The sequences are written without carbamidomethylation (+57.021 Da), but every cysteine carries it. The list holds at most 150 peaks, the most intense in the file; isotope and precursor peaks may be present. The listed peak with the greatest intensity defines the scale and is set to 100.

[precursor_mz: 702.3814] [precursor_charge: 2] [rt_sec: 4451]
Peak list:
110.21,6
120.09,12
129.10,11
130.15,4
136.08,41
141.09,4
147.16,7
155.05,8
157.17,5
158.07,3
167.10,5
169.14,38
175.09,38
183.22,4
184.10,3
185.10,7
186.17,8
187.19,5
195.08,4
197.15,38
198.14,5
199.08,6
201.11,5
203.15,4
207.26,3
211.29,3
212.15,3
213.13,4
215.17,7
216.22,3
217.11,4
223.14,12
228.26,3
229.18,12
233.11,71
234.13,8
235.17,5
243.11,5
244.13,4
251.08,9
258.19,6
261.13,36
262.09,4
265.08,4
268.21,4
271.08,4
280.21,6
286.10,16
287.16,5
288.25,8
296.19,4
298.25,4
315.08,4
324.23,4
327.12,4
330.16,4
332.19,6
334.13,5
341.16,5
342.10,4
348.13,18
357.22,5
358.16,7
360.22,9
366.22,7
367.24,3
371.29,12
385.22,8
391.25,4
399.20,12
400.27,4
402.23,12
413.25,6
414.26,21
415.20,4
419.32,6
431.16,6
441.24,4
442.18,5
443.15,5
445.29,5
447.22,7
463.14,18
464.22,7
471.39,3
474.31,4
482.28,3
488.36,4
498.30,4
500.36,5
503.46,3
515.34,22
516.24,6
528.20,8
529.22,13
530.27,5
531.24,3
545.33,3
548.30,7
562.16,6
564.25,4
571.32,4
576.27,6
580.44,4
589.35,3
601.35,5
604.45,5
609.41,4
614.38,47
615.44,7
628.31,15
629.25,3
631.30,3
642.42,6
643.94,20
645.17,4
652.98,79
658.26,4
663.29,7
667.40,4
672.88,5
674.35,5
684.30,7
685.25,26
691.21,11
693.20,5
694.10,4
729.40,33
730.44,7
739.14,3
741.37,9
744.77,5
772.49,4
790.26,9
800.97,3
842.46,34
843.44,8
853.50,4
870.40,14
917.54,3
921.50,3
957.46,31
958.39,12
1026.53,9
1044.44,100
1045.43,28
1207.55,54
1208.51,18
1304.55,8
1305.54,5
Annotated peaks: 175.09 (y1 +R), 288.25 (y2 +L), 402.23 (y3 +N), 515.34 (y4 +L), 614.38 (y5 +V), 729.40 (y6 +D), 842.46 (y7 +L), 957.46 (y8 +D), 1044.44 (y9 +S), 1207.55 (y10 +Y), 652.98 (y11(2+) +P), 197.15 (b2 +VP), 360.22 (b3 +Y), 447.22 (b4 +S), 562.16 (b5 +D), 790.26 (b7 +LD), 385.22 (y3-17), 498.30 (y4-17), 1026.53 (y9-18), 643.94 (y11-18(2+)), 169.14 (a2), 332.19 (a3), 136.08 (immonium Y), 516.24 (y4 13C), 615.44 (y5 13C), 730.44 (y6 13C), 843.44 (y7 13C), 958.39 (y8 13C), 1045.43 (y9 13C), 1208.51 (y10 13C)
Rank 1: VPYSDLDVLNLR
Probability: 99%
Modifications: none; Error: +1.9 ppm; Explained intensity: 47%; Stretches of unproven order: none

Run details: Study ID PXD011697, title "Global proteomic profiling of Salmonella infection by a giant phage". Species: Salmonella phage SPN3US. Sample conditions: material: cells; medium: M9CA medium with glucose. Digestion protease: trypsin. Spectra were acquired on Orbitrap Fusion Lumos. Fragment tolerance: 0.5 m/z.